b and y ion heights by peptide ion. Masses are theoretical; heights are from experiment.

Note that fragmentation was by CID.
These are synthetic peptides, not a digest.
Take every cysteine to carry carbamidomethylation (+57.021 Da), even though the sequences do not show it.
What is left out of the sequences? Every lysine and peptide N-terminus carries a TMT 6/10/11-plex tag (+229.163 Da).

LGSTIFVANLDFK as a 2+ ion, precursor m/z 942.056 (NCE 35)
343.2543	6	b_1
376.2757	10	y_1
400.2757	4	b_2
487.3078	8	b_3
523.3442	100	y_2
588.3555	20	b_4
638.3711	15	y_3
701.4395	31	b_5
751.4551	8	y_4
848.5079	46	b_6
865.4981	20	y_5
936.5352	4	y_6
947.5764	16	b_7
1018.6135	20	b_8
1035.6036	20	y_7
1132.6564	10	b_9
1182.6720	40	y_8
1245.7405	11	b_10
1295.7561	12	y_9
1360.7673	70	b_11
1396.8037	8	y_10
1483.8358	4	y_11
1507.8358	6	b_12
1540.8573	15	y_12

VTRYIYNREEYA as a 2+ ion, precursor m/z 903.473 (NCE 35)
329.2386	6	b_1
430.2863	3	b_2
472.7090	3	y_7²⁺
529.2511	2	y_8²⁺
570.3242	5	b_7²⁺
586.3874	7	b_3
610.7828	1	y_9²⁺
648.3747	23	b_8²⁺
667.3046	12	y_5
688.8333	5	y_10²⁺
712.8960	44	b_9²⁺
739.3572	8	y_11²⁺
749.4507	5	b_4
777.4173	100	b_10²⁺
781.3475	7	y_6
858.9490	43	b_11²⁺
862.5348	7	b_5
944.4108	5	y_7
1025.5981	6	b_6
1057.4949	5	y_8
1139.6411	6	b_7
1220.5582	17	y_9
1477.7070	2	y_11

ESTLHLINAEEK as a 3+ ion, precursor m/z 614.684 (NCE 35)
359.2128	2	b_1
376.2757	17	y_1
399.2214	100	b_5²⁺
446.2448	1	b_2
455.7634	83	b_6²⁺
466.7661	1	y_6²⁺
505.3183	30	y_2
512.3054	49	b_7²⁺
523.3082	3	y_7²⁺
547.2925	3	b_3
569.3269	60	b_8²⁺
591.8376	7	y_8²⁺
604.8455	45	b_9²⁺
634.3609	40	y_3
660.3766	32	b_4
669.3668	37	b_10²⁺
705.3980	26	y_4
733.8881	14	b_11²⁺
742.4196	2	y_11²⁺
797.4355	15	b_5
819.4410	62	y_5
910.5195	5	b_6
932.5250	22	y_6
1023.6036	2	b_7
1045.6091	3	y_7

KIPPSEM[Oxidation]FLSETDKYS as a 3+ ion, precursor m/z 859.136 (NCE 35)
294.2177	6	b_1²⁺
350.7597	12	b_2²⁺
399.2861	6	b_3²⁺
491.3285	6	b_5²⁺
529.7638	6	y_7²⁺
555.8498	38	b_6²⁺
586.3058	6	y_8²⁺
587.4281	29	b_1
626.3711	35	y_3
629.3675	38	b_7²⁺
659.8400	3	y_9²⁺
700.5121	59	b_2
702.9017	44	b_8²⁺
733.3577	6	y_10²⁺
741.3980	29	y_4
759.4437	65	b_9²⁺
797.5649	12	b_3
802.9598	100	b_10²⁺
841.3951	94	y_12²⁺
842.4457	53	y_5
867.4810	9	b_11²⁺
889.9214	3	y_13²⁺
918.0049	12	b_12²⁺
938.4478	35	y_14²⁺
971.4883	21	y_6
975.5184	29	b_13²⁺
981.6497	3	b_5
994.9899	6	y_15²⁺
1058.5204	68	y_7
1110.6923	6	b_6
1154.1473	6	b_14²⁺
1171.6044	21	y_8
1257.7277	3	b_7
1318.6729	9	y_9

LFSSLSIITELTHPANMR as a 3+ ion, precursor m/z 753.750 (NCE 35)
294.6497	1	y_5²⁺
306.1594	14	y_2
343.2543	3	b_1
363.1792	5	y_6²⁺
413.7031	3	y_7²⁺
420.2024	2	y_3
470.2451	3	y_8²⁺
490.3227	3	b_2
491.2395	4	y_4
577.3547	5	b_3
585.2902	7	y_10²⁺
588.2922	100	y_5
641.8323	8	y_11²⁺
664.3867	7	b_4
698.3743	3	y_12²⁺
725.3511	36	y_6
741.8903	6	y_13²⁺
777.4708	7	b_5
826.3988	32	y_7
836.4796	21	b_13²⁺
841.9484	1	y_15²⁺
864.5028	16	b_6
885.4644	2	y_16²⁺
920.5245	5	b_15²⁺
939.4829	14	y_8
958.9986	3	y_17²⁺
977.5869	58	b_7
1043.0663	2	b_17²⁺
1068.5255	9	y_9
1090.6710	16	b_8
1169.5731	17	y_10
1191.7186	3	b_9
1282.6572	3	y_11
1320.7612	6	b_10
1433.8453	4	b_11
1534.8929	4	b_12

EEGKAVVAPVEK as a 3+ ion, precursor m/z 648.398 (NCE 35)
351.2234	6	y_4²⁺
359.2128	5	b_1
376.2757	14	y_1
386.7419	2	y_5²⁺
451.7710	10	b_4²⁺
487.2896	35	b_5²⁺
488.2554	12	b_2
505.3183	15	y_2
536.8238	100	b_6²⁺
545.2769	2	b_3
586.3580	77	b_7²⁺
604.3867	7	y_3
621.8765	87	b_8²⁺
670.4030	2	b_9²⁺
701.4395	87	y_4
719.9371	10	b_10²⁺
728.4686	11	y_10²⁺
772.4766	39	y_5
784.4584	11	b_11²⁺
792.9899	15	y_11²⁺
871.5450	23	y_6
970.6135	5	y_7
973.5718	1	b_5
1041.6505	3	y_8
1072.6403	3	b_6
1171.7087	5	b_7
1242.7458	7	b_8

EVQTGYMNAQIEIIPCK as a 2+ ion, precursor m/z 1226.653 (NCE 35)
359.2128	2	b_1
376.2757	7	y_1
458.2812	4	b_2
536.3064	4	y_2
586.3398	7	b_3
615.3599	2	y_8²⁺
633.3591	100	y_3
687.3875	6	b_4
744.4089	5	b_5
746.4432	21	y_4
859.5273	8	y_5
907.4723	15	b_6
988.5699	14	y_6
1038.5127	10	b_7
1101.6539	8	y_7
1152.5557	14	b_8
1300.7496	4	y_9
1351.6514	16	b_10
1414.7926	5	y_10
1464.7355	16	b_11
1545.8330	5	y_11
1593.7781	17	b_12
1706.8621	26	b_13
1708.8964	4	y_12
1765.9178	4	y_13
1819.9462	56	b_14
1866.9655	4	y_14
1995.0240	1	y_15

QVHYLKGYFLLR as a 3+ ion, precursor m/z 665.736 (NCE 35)
274.6814	1	y_4²⁺
288.2030	7	y_2
297.6817	9	b_3²⁺
356.2130	3	y_5²⁺
358.2288	30	b_1
379.2133	8	b_4²⁺
384.7238	2	y_6²⁺
401.2871	20	y_3
435.7554	3	b_5²⁺
457.2972	40	b_2
548.3555	11	y_4
563.3527	20	y_7²⁺
594.3561	50	b_3
614.3843	61	b_6²⁺
619.8948	38	y_8²⁺
642.8951	78	b_7²⁺
701.4265	52	y_9²⁺
711.4188	18	y_5
724.4268	38	b_8²⁺
757.4194	18	b_4
768.4403	24	y_6
769.9559	56	y_10²⁺
797.9609	43	b_9²⁺
819.4901	72	y_11²⁺
854.5030	100	b_10²⁺
870.5035	10	b_5
911.0450	70	b_11²⁺
1125.6982	7	y_7
1238.7822	2	y_8
1401.8456	3	y_9

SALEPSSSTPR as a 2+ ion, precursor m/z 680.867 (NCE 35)
272.1717	4	y_2
317.2022	10	b_1
373.2194	1	y_3
388.2393	17	b_2
460.2514	2	y_4
501.3234	23	b_3
547.2834	2	y_5
630.3660	100	b_4
634.3155	3	y_6
727.4188	1	b_5
731.3682	96	y_7
814.4508	5	b_6
860.4108	14	y_8
901.4828	5	b_7
973.4949	14	y_9
988.5148	5	b_8
1044.5320	14	y_10
1089.5625	11	b_9
1186.6154	3	b_10

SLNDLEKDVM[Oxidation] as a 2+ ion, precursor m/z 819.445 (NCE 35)
317.2022	4	b_1
430.2863	3	b_2
544.3292	3	b_3
629.8740	18	b_7²⁺
659.3562	49	b_4
661.3472	3	y_9²⁺
687.3875	100	b_8²⁺
737.4065	76	y_4
772.4402	5	b_5
866.4491	3	y_5
901.4828	13	b_6
979.5331	23	y_6
1094.5601	2	y_7
1208.6030	4	y_8
1258.7407	2	b_7
1321.6871	2	y_9

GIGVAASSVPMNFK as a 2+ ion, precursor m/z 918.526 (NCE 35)
287.1917	3	b_1
376.2757	17	y_1
400.2757	8	b_2
457.2972	14	b_3
523.3442	8	y_2
556.3656	20	b_4
627.4027	19	b_5
637.3871	8	y_3
640.8472	1	y_10²⁺
690.3813	1	y_11²⁺
698.4398	20	b_6
768.4276	3	y_4
775.4341	5	y_13²⁺
785.4719	14	b_7
865.4803	100	y_5
872.5039	22	b_8
964.5488	11	y_6
971.5723	30	b_9
1051.5808	13	y_7
1138.6128	17	y_8
1199.6655	3	b_11
1209.6499	17	y_9
1280.6870	20	y_10
1313.7085	3	b_12
1379.7555	3	y_11
1436.7769	11	y_12
1460.7769	8	b_13
1549.8610	2	y_13